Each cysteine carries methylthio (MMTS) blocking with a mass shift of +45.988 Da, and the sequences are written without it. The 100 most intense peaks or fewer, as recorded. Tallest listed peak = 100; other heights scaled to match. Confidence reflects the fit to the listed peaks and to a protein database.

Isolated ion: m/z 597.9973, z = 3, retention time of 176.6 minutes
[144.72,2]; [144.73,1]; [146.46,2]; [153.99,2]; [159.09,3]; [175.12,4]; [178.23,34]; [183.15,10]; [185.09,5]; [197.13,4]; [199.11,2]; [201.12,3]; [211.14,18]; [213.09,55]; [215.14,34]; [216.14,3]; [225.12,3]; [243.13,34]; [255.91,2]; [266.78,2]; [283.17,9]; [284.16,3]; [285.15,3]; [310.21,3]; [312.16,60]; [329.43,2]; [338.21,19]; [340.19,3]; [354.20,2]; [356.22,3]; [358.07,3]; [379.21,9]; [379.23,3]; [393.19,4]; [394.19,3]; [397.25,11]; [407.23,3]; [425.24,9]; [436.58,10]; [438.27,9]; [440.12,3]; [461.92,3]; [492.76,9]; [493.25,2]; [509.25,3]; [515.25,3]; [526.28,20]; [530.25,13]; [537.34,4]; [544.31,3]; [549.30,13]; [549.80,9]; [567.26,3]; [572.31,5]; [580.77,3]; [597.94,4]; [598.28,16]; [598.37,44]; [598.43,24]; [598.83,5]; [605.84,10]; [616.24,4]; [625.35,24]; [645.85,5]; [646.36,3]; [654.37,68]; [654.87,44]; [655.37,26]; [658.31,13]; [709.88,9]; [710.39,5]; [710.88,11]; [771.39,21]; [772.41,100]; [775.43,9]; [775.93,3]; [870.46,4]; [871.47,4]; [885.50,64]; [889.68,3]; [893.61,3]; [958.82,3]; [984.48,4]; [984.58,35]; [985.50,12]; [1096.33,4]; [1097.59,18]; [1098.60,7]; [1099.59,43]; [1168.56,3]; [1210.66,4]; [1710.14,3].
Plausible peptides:
1. ELLEPLLNVIQHSMR (almost certain)
Modified residues: none; Matched intensity: 37%; Bonds covered: 12 of 14; Species: Mus musculus; Residues whose order the peaks leave open: E1-L2, S13-M14
Peaks accounted for: 175.12 y1; 393.19 y3; 530.25 y4; 658.31 y5; 771.39 y6; 870.46 y7; 492.76 y8++; 1097.59 y9; 549.30 y9++; 1210.66 y10; 605.84 y10++; 654.37 y11++; 775.43 y13++; 243.13 b2; 356.22 b3; 645.85 y11-NH3++; 709.88 y12-H2O++; 225.12 b2-H2O; 338.21 b3-H2O; 215.14 a2; 340.19 int LEP; 379.21 int IQH; 438.27 int PLLN; 537.34 int PLLNV; 216.14 a2 isotope; 493.25 y8++ isotope; 549.80 y9++ isotope; 646.36 y11-NH3++ isotope; 654.87 y11++ isotope; 655.37 y11++ 2nd isotope; 710.39 y12-H2O++ isotope; 775.93 y13++ isotope; 871.47 y7 isotope; 1098.60 y9 isotope

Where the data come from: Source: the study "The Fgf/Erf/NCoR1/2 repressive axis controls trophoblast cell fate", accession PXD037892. The sample was prepared from Mus musculus. Recorded for this sample: strain: TSGFP trophoblast stem cell line; material: trophoblast stem cells; genotype: Tbl1x-3xFlag overexpression; treatment: PD0325901; dose: 3 µM; extract: anti-FLAG co-immunoprecipitation of nuclear extract, on-bead digest; method: Orbitrap Fusion Lumos. The protease used was trypsin. For these spectra the fragmentation method was HCD.